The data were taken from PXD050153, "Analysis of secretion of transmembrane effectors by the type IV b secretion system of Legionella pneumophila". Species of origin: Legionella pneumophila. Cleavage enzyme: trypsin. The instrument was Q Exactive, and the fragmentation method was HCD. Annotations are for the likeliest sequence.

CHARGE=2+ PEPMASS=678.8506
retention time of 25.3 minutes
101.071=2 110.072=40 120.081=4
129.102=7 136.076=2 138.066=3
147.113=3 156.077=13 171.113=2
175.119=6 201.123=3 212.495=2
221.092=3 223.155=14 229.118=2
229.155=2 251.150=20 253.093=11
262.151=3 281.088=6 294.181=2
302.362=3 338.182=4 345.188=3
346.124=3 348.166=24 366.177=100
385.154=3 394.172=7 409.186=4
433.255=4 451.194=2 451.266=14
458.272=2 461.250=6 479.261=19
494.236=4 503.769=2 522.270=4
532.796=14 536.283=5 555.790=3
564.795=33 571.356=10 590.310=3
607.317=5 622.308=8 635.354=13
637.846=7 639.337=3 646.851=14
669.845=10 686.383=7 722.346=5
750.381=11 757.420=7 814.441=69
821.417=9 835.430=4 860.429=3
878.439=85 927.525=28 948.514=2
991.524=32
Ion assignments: H immonium 110.07 | internal LG 171.11 | y1 175.12 | a2 201.12 | internal HL-CO 223.16 | b2 229.12 | internal HL 251.15 | internal DH 253.09 | y2 262.15 | a3 338.18 | y3-CH4SO 345.19 | b3-H2O 348.17 | b3 366.18 | y3 409.19 | a4 451.27 | y4-CH4SO 458.27 | b4-H2O 461.25 | b4 479.26 | y4 522.27 | y10-CH4SO^2 532.80 | b5 536.28 | y10-H2O^2 555.79 | y10^2 564.80 | y5-CH4SO 571.36 | y11-CH4SO^2 590.31 | b6 607.32 | y11^2 622.31 | y5 635.35 | prec-CH4SO^2 646.85 | prec-H2O^2 669.85 | y6-CH4SO 686.38 | b7 722.35 | y6 750.38 | y7-CH4SO 757.42 | y8-CH4SO 814.44 | y7 821.42 | b8 835.43 | y8-H2O 860.43 | y8 878.44 | y9-CH4SO 927.53 | b9 948.51 | y9 991.52
Rank 1: LDHLGADLIM(ox)SR, probability 99%
Molecular formula: C57H97N17O19S; Calculated monoisotopic mass: 1355.6867 Da; Cleavages seen: 11 of 11; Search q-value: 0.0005; Protein: Succinate dehydrogenase flavoprotein subunit (sdhA, A0AAN5KTJ4); Residues: 315-326; Species: Legionella pneumophila; Precursor neutral mass: 1355.687 Da